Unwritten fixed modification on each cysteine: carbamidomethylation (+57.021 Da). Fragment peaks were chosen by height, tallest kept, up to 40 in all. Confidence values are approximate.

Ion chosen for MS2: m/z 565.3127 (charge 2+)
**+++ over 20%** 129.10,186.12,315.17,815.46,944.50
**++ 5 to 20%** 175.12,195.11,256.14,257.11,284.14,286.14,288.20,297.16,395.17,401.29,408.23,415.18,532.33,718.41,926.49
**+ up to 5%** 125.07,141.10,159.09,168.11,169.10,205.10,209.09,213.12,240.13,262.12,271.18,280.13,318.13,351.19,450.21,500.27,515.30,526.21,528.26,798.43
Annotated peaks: {"175.12": "y1 +R", "288.20": "y2 +L", "401.29": "y3 +I", "532.33": "y4 +M", "718.41": "y5 +W", "815.46": "y6 +P", "408.23": "y6^2+", "944.50": "y7 +E", "186.12": "b2 +GK", "315.17": "b3 +E", "271.18": "y2-NH3", "515.30": "y4-NH3", "351.19": "y5-NH3^2+", "798.43": "y6-NH3", "926.49": "y7-H2O", "168.11": "b2-H2O", "169.10": "b2-NH3", "297.16": "b3-H2O", "256.14": "int PW-CO", "284.14": "int PW", "318.13": "int WM", "415.18": "int PWM", "528.26": "int PWMI", "159.09": "immonium W"}
Proposed sequence: GKEPWMILR - confident
Calculated monoisotopic mass: 1128.6114 Da; Share of listed intensity explained: 76%; Cleavages seen: 7 of 8; Measured neutral mass: 1128.611 Da

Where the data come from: Sample conditions: run type: standard. Fragmentation type: HCD. No biological sample was used; the peptides were synthesised.